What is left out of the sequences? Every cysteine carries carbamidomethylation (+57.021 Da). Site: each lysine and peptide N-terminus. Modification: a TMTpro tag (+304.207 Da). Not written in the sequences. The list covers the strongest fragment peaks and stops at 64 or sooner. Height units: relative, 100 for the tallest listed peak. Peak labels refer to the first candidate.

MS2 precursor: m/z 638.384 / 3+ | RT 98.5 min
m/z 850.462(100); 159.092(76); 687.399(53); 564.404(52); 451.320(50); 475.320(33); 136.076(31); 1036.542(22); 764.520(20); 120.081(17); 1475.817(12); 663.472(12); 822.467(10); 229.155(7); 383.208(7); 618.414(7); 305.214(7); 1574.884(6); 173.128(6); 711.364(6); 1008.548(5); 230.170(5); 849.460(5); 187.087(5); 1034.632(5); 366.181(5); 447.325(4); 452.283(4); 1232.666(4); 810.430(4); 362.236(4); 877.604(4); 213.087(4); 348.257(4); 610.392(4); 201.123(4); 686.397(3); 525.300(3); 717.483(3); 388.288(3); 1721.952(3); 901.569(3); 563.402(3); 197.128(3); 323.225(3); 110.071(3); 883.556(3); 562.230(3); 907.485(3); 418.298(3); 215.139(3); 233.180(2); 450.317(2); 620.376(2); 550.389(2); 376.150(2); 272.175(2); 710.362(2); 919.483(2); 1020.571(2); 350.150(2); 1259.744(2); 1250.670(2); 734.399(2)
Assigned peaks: 451.320 = y1; 564.404 = y2; 663.472 = y3; 764.520 = y4; 877.604 = y5; 362.236 = b1; 475.320 = b2; 687.399 = b4; 850.462 = b5; 1036.542 = b6; 1250.670 = b8; 1232.666 = b8-H2O; 447.325 = a2; 822.467 = a5; 1008.548 = a6; 173.128 = internal TV-CO; 197.128 = internal LT-H2O; 201.123 = internal TV; 213.087 = internal PD; 215.139 = internal LT; 350.150 = internal YW; 376.150 = internal PDY; 562.230 = internal PDYW; 136.076 = Y immonium; 159.092 = W immonium; 305.214 = tag ion
Call: GIPDYWLTVLK (99%)
Share of listed intensity explained: 76%
Backbone bonds with an ion: 9 of 10
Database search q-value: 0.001
From protein: Nucleosome assembly protein 1-like 3 (Nap1l3, Q924R9)
Position in protein: 341-351
Observed mass: 1912.130 Da

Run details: The sample was prepared from Rattus norvegicus. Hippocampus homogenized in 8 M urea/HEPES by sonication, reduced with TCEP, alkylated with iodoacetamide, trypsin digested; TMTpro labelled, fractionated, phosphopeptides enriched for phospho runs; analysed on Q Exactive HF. Recorded for this sample: material: hippocampus; time: young adult (8 weeks old at start); tmt mix: ethanol gavage and water gavage rats; fraction: 18. Proteins were proteolysed with trypsin. Spectra from Q Exactive HF.